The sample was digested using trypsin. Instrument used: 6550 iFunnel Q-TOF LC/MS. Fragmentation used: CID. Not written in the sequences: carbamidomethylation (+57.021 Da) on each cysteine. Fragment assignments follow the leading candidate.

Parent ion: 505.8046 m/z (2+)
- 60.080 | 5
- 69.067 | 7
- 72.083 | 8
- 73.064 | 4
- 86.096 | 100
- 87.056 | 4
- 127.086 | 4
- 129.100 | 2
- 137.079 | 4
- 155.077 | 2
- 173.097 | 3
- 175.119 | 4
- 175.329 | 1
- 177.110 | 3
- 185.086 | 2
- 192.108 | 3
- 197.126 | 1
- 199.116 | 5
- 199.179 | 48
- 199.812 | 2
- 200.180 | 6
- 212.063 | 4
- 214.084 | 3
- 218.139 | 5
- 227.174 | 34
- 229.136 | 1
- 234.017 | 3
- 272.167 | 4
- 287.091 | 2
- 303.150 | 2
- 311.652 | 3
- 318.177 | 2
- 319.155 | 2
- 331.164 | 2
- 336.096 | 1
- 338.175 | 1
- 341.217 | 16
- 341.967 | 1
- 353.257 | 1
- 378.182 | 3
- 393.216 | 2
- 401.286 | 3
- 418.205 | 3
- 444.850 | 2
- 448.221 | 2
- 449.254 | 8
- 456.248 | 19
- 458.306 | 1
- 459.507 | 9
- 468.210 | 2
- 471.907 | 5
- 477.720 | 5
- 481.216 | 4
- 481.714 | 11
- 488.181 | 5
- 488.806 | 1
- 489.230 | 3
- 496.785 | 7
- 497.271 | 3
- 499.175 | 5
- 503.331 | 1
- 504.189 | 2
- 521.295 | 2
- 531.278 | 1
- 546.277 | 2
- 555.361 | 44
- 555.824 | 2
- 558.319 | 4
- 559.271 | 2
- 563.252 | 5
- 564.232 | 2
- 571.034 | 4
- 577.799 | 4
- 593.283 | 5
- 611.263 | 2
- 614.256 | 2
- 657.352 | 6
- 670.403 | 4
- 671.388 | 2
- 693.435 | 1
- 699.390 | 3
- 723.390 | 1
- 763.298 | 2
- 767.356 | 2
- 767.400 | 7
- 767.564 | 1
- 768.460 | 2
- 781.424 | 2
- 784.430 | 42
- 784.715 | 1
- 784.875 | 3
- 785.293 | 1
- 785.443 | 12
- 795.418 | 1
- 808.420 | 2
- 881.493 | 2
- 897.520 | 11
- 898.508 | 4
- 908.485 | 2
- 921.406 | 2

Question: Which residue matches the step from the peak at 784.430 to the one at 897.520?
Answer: With a residue mass of 113.084, leucine or isoleucine (L/I) matches the gap of 113.090.

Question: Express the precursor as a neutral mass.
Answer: 1009.595 Da; that is (m/z − 1.00728) times 2.

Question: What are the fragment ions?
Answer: L/I immonium at 86.096, a2 at 199.179, y5 at 555.361, y7 at 784.430, b2 at 227.174, b4 at 456.248, b3 at 341.217, y8 at 897.520, y8 2+ at 449.254, y7-NH3 at 767.400, b6-NH3 at 593.283, N immonium at 87.056, y1 at 175.119, y3 at 401.286, b7 at 723.390, y4 at 458.306

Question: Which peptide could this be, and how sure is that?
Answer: ILNDPGILR (99%)